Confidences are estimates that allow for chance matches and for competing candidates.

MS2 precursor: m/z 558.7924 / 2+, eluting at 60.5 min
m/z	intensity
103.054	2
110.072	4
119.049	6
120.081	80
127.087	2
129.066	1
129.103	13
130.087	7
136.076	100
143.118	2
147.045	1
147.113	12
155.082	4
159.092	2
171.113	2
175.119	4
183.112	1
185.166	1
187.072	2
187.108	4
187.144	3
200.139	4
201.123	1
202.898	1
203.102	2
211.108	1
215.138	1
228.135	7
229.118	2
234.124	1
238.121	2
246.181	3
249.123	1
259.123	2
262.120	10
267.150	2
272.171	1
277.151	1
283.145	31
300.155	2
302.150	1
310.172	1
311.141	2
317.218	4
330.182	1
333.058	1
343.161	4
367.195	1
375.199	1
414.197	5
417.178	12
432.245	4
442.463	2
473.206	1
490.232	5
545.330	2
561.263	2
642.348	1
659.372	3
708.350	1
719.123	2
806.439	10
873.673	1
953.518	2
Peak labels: 147.113: y1 +K | 246.181: y2 +V | 317.218: y3 +A | 432.245: y4 +D | 545.330: y5 +L | 659.372: y6 +N | 806.439: y7 +F | 953.518: y8 +F | 311.141: b2 +YF | 129.103: y1-H2O | 130.087: y1-NH3 | 642.348: y6-NH3 | 283.145: a2 | 143.118: internal AV-CO | 171.113: internal AV | 187.072: internal DA | 200.139: internal NL-CO | 201.123: internal LD-CO | 228.135: internal NL | 229.118: internal LD | 234.124: internal FN-CO | 262.120: internal FN | 300.155: internal LDA | 343.161: internal NLD | 414.197: internal NLDA | 490.232: internal FNLD | 120.081: imm. F | 136.076: imm. Y
ID: YFFNLDAVK
ID confidence: near certain
Modifications: none
Mass error: +4.6 ppm
Share of listed intensity explained: 80%
Bond coverage: 8 of 8
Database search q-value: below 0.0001
Protein: Methyltransferase (FUT82_14645, A0A0B7H116)
Precursor neutral mass: 1115.570 Da

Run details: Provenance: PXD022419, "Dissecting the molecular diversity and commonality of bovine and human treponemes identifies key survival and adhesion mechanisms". Sample conditions: material: cell pellet. The peptides come from proteins digested with trypsin. What were the spectra measured on? Q Exactive.